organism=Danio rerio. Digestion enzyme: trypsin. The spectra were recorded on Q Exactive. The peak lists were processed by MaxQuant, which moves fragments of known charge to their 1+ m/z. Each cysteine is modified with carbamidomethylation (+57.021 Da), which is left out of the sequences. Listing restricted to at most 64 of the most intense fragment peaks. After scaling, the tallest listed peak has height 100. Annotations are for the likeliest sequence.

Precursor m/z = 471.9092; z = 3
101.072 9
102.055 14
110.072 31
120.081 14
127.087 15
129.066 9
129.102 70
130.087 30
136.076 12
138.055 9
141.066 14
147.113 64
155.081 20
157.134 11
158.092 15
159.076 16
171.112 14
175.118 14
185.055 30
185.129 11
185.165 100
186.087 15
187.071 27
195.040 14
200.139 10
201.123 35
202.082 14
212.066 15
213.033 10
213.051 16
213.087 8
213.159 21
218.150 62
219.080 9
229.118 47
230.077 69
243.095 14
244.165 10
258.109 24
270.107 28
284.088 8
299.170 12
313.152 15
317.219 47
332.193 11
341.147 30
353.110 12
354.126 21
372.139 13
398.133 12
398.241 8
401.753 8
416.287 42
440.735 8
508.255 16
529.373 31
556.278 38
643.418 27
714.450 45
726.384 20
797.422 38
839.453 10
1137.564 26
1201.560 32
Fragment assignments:
147.113  y1
218.150  y2
332.193  y3
556.278  y5
726.384  y7
797.422  y8
508.255  y10(2+)
1201.560  y12
213.159  b2
129.102  y1-H2O
130.087  y1-NH3
200.139  y2-H2O
201.123  y2-NH3
1137.564  y12-CH4SO
185.165  a2
258.109  int(GEA)
102.055  Imm-E
110.072  Imm-H
Possible sequences:
1) VLGEAM(+15.99)AGISHNAK: 99%
Chemical formula: C59H100N18O20S
Theoretical neutral mass: 1412.7082 Da
Precursor mass error: -1.7 ppm
Bond coverage: 8 of 13
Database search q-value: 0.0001
Neutral mass: 1412.706 Da
Order taken from the database: V1-L2, G3-E4, A5-M6, G8-I9, S10-H11